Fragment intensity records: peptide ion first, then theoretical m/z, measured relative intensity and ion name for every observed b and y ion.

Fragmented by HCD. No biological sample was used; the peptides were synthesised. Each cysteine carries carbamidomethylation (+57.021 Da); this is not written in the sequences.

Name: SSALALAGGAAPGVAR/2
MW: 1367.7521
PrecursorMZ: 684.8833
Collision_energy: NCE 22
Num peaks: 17
246.156 4 y2
359.193 4 b4
430.230 18 b5
499.299 36 y5
543.314 21 b6
570.336 25 y6
614.351 28 b7
641.373 6 y7
671.372 12 b8
698.394 21 y8
755.416 100 y9
799.431 13 b10
826.453 53 y10
870.468 20 b11
939.537 35 y11
1010.574 6 y12
1123.611 5 b14

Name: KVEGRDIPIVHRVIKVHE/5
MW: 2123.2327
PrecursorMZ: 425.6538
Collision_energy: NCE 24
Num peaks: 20
148.060 31 y1
285.119 8 y2
339.870 10 y8(3+)
343.185 4 b6(2+)
357.213 2 b3
372.893 12 y9(3+)
384.188 4 y3
399.727 67 b7(2+)
440.772 6 y7(2+)
442.938 19 y11(3+)
448.253 25 b8(2+)
504.795 44 b9(2+)
509.301 100 y8(2+)
512.283 2 y4
554.330 2 b10(2+)
558.835 85 y9(2+)
590.016 8 y15(3+)
615.378 10 y10(2+)
633.030 8 y16(3+)
663.904 6 y11(2+)

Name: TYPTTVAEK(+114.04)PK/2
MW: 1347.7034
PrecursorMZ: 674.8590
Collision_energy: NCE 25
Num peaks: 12
244.166 2 y2
265.118 7 b2
486.303 2 y3
542.803 100 y9(2+)
564.266 2 b5
615.346 3 y4
624.335 2 y10(2+)
686.383 9 y5
785.452 4 y6
886.499 7 y7
987.547 4 y8
1084.600 21 y9

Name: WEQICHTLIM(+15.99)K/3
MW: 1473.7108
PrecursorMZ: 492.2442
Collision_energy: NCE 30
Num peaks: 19
147.113 46 y1
294.148 89 y2
311.186 2 y5(2+)
316.129 34 b2
379.715 20 y6(2+)
407.232 37 y3
444.188 12 b3
459.730 41 y7(2+)
516.272 35 y8(2+)
520.316 33 y4
534.750 3 b8(2+)
557.272 5 b4
580.302 42 y9(2+)
621.364 59 y5
644.823 100 y10(2+)
664.810 3 b10(2+)
758.423 40 y6
918.454 40 y7
1031.538 18 y8

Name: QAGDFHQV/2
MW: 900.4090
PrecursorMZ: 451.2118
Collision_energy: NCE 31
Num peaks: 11
118.086 29 y1
200.103 15 b2
246.145 66 y2
323.153 5 y5(2+)
383.204 98 y3
392.672 61 b7(2+)
530.272 100 y4
645.299 27 y5
656.279 39 b6
702.321 100 y6
773.358 29 y7

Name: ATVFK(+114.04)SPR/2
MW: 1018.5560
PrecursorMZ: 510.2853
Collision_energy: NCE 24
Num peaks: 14
173.092 23 b2
175.119 2 y1
272.172 13 y2
301.174 2 y4(2+)
359.204 37 y3
374.703 35 b6(2+)
419.229 5 b4
424.243 71 y6(2+)
474.767 14 y7(2+)
601.342 53 y4
661.367 12 b5
748.410 100 y5
847.478 46 y6
948.526 1 y7

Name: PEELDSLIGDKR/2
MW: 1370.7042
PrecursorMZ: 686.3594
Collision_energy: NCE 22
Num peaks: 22
175.119 14 y1
227.103 24 b2
303.214 100 y2
356.145 25 b3
418.241 3 y3
469.229 17 b4
475.262 24 y4
573.312 30 y10(2+)
584.256 42 b5
588.346 21 y5
637.833 15 y11(2+)
701.430 8 y6
784.372 12 b7
788.462 44 y7
897.456 13 b8
903.489 25 y8
954.478 2 b9
1016.573 15 y9
1069.505 48 b10
1145.616 19 y10
1197.600 5 b11
1274.659 5 y11

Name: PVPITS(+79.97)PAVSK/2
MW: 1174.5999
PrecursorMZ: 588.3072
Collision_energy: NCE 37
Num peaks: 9
147.113 51 y1
197.128 67 b2
234.145 49 y2
294.181 10 b3
333.213 21 y3
490.247 34 y9(2+)
501.303 100 y5
769.349 22 y7
979.486 30 y9

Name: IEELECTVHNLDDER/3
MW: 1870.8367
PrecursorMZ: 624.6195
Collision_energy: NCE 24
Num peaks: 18
175.119 3 y1
243.134 40 b2
304.162 16 y2
372.177 12 b3
419.188 4 y3
449.704 4 y7(2+)
485.261 3 b4
549.762 1 y9(2+)
629.778 15 y10(2+)
694.299 27 y11(2+)
750.841 25 y12(2+)
761.342 5 y6
815.362 100 y13(2+)
879.884 51 y14(2+)
898.401 7 y7
997.470 3 y8
1098.517 1 y9
1387.591 1 y11

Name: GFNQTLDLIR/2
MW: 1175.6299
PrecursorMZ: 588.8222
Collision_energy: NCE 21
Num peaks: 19
175.119 31 y1
205.097 23 b2
288.203 17 y2
319.140 17 b3
401.287 13 y3
429.756 3 y7(2+)
447.199 19 b4
486.777 100 y8(2+)
516.314 40 y4
548.246 18 b5
560.311 6 y9(2+)
629.398 53 y5
661.330 8 b6
730.446 76 y6
776.357 3 b7
858.504 30 y7
889.441 6 b8
972.547 27 y8
1002.525 9 b9

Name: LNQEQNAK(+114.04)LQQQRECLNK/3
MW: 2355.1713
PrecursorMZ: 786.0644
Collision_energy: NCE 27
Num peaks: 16
147.113 11 y1
228.134 38 b2
261.156 13 y2
356.193 12 b3
538.269 11 y8(2+)
602.299 17 y9(2+)
658.841 41 y10(2+)
779.910 20 y11(2+)
815.428 20 y12(2+)
872.450 73 y13(2+)
936.479 63 y14(2+)
991.977 14 b15(2+)
1001.000 100 y15(2+)
1048.519 11 b16(2+)
1065.029 52 y16(2+)
1122.051 20 y17(2+)

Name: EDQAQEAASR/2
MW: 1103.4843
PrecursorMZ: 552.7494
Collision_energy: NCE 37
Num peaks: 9
175.119 19 y1
262.151 26 y2
333.188 37 y3
373.135 7 b3
404.225 90 y4
533.268 100 y5
661.326 100 y6
732.363 95 y7
860.422 8 y8

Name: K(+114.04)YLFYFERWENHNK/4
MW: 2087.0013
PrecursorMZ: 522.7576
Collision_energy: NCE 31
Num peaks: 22
136.074 59 Y immonium
147.113 4 y1
261.156 29 y2
398.215 5 y3
406.208 30 b2
420.535 4 y9(3+)
474.890 7 y10(3+)
492.244 7 y7(2+)
512.258 5 y4
519.293 44 b3
523.913 5 y11(3+)
553.271 2 b7(2+)
556.765 22 y8(2+)
564.272 45 b11(3+)
630.299 88 y9(2+)
641.300 4 y5
666.361 19 b4
711.831 100 y10(2+)
785.365 70 y11(2+)
829.424 6 b5
841.907 13 y12(2+)
923.439 7 y13(2+)

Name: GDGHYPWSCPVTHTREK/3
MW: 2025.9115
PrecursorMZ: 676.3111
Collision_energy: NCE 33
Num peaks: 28
147.113 9 y1
173.056 1 b2
276.155 1 y2
335.685 5 y5(2+)
367.136 38 b4
386.209 12 y6(2+)
407.169 3 b7(2+)
432.257 5 y3
450.685 2 b8(2+)
484.270 26 y8(2+)
530.199 61 b5
530.701 3 b9(2+)
533.304 17 y4
564.285 7 y9(2+)
607.801 11 y10(2+)
670.363 28 y5
700.841 16 y11(2+)
749.367 100 y12(2+)
771.411 57 y6
813.331 9 b7
830.899 29 y13(2+)
870.479 13 y7
900.363 10 b8
967.532 76 y8
1060.394 13 b9
1127.563 10 y9
1214.595 22 y10
1400.674 3 y11